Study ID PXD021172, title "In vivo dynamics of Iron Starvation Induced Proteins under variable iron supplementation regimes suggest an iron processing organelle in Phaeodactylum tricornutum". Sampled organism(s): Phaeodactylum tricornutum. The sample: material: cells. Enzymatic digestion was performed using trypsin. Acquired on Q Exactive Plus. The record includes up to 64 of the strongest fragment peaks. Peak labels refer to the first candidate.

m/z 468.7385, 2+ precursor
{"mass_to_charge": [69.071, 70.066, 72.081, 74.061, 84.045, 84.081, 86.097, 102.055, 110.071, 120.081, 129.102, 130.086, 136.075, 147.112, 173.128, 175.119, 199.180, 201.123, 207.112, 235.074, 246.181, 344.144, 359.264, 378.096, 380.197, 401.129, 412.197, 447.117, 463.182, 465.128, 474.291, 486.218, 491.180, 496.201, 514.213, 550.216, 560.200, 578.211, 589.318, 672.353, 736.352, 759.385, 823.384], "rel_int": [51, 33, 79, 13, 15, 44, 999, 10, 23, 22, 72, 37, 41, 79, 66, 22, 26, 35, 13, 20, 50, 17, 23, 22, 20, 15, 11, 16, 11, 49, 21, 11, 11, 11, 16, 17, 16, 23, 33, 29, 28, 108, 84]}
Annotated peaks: 72.081 imm V; 84.081 imm K-17; 86.097 imm L/I; 129.102 y1-18; 130.086 y1-17; 147.112 y1; 173.128 a2; 201.123 b2; 235.074 internal SM(ox); 246.181 y2; 344.144 internal DDI; 359.264 y3; 378.096 internal M(ox)DD; 380.197 y7-64(2+); 412.197 y7(2+); 463.182 b4; 465.128 internal SM(ox)DD; 474.291 y4; 491.180 internal M(ox)DDI; 514.213 b5-64; 550.216 a5; 560.200 b5-18; 578.211 b5; 589.318 y5; 672.353 y6-64; 736.352 y6; 759.385 y7-64; 823.384 y7
Assignment: ISM(ox)DDIVK (confident)
Modifications: oxidation on M3
Elemental formula: C39H69N9O15S
Calculated mass: 935.4634 Da
Intensity explained: 86%
Bonds covered: 7 of 7
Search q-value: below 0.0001
From protein: Phosphoenolpyruvate/phosphate translocator (Tpt1, Q84XB7)
Residues: 143-150
Stretches of unproven order: none